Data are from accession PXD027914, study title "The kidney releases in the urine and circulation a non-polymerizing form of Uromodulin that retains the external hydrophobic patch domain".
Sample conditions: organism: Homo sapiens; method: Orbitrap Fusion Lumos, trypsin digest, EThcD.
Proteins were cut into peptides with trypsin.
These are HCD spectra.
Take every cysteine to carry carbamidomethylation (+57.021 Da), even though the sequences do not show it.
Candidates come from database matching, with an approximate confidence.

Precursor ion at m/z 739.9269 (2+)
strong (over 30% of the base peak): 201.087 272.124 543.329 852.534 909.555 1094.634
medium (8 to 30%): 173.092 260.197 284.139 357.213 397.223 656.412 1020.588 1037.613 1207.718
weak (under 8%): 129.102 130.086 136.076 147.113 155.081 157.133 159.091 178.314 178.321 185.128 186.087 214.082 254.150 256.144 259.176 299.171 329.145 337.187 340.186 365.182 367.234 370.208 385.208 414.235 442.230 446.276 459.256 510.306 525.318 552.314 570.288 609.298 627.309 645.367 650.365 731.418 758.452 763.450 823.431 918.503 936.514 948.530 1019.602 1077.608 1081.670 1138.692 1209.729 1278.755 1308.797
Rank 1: AEALGQGPVLPWLK, probable
Modifications: none
Elemental formula: C70H111N17O18
Calculated monoisotopic mass: 1477.8293 Da
Matched intensity: 88%
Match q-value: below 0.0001
Neutral mass: 1477.839 Da
Order not fixed by the main ion series: A1-E2, P8-V9
Annotation:
y(1) 147.113
y(2) 260.197
y(3) 446.276
y(4) 543.329
y(5) 656.412
y(7) 852.534
y(8) 909.555
y(9) 1037.613
y(10) 1094.634
y(11) 1207.718
y(12) 1278.755
b(2) 201.087
b(3) 272.124
b(4) 385.208
b(5) 442.230
b(6) 570.288
b(7) 627.309
b(9) 823.431
b(10) 936.514
y(1)-H2O 129.102
y(1)-NH3 130.086
y(4)-H2O 525.318
y(9)-NH3 1020.588
y(10)-NH3 1077.608
b(7)-H2O 609.298
b(10)-H2O 918.503
a(2) 173.092
a(4) 357.213
a(5) 414.235
GP internal 155.081
AL-CO internal 157.133
AL internal 185.128
GQ internal 186.087
GPV internal 254.150
PW-CO internal 256.144
PW internal 284.139
LGQ internal 299.171
GPVL internal 367.234
ALGQ internal 370.208
LPW internal 397.223
LPWL internal 510.306
immonium W 159.091